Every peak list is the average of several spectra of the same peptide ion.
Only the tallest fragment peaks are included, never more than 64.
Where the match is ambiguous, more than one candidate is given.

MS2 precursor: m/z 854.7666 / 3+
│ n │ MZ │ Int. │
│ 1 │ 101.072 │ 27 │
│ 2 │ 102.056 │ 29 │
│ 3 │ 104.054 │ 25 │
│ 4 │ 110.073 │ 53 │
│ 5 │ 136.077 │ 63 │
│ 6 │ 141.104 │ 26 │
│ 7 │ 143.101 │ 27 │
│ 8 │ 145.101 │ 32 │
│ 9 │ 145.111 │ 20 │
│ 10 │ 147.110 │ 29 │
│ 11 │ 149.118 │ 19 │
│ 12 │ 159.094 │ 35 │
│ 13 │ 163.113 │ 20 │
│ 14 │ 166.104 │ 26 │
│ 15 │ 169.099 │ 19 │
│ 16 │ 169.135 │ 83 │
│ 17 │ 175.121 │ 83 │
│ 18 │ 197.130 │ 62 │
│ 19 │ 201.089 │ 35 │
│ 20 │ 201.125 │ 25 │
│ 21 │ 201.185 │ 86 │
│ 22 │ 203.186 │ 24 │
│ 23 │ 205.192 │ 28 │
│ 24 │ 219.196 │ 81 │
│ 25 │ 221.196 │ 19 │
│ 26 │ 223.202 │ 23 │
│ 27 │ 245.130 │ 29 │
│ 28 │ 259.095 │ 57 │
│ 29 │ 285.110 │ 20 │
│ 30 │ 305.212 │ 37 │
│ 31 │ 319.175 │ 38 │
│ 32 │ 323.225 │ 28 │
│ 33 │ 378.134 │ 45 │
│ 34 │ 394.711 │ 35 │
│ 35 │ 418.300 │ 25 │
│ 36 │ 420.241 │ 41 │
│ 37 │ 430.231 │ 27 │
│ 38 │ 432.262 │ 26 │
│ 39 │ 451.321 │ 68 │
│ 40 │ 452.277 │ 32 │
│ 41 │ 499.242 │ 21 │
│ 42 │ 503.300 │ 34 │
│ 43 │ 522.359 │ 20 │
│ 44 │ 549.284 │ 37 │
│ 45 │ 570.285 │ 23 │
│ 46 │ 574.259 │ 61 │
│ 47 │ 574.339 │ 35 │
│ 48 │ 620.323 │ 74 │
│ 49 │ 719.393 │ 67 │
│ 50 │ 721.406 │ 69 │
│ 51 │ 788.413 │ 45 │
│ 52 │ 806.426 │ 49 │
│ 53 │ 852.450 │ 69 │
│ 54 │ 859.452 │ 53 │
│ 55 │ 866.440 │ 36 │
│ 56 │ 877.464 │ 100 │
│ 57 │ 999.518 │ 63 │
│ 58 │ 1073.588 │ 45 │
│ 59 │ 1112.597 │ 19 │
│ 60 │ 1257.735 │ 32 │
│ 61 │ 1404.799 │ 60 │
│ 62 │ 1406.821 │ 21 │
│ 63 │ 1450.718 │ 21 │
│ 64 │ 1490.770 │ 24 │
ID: (+304.21)-DEAVSAPVFDDLFMFAALGSR
Confidence: 99%
Mods: an iTRAQ 8-plex tag on the N-terminus
Monoisotopic mass: 2561.2779 Da
Backbone bonds with an ion: 16 of 20
From protein: tRNA 5-methylaminomethyl-2-thiouridine biosynthesis bifunctional protein MnmC (mnmC, P77182)
Residues: 598-618
Taxon: Escherichia coli
Order not shown by the fragments: P7-V8, F9-D11, G19-S20
Annotated peaks: E immonium 102.056, M immonium 104.054, y1 175.121, y2-NH3 245.130, tag ion 305.212, y3 319.175, int FDD 378.134, b1 420.241, y4 432.262, y5 503.300, b2 549.284, int PVFDD 574.259, y6 574.339, b3 620.323, b4 719.393, y7 721.406, b5-H2O 788.413, b5 806.426, y8 852.450, b6-H2O 859.452, b6 877.464, y9 999.518, b8 1073.588, y10 1112.597, b11 1450.718

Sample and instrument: This sample is of Escherichia coli origin. The peptide ions were fragmented by HCD.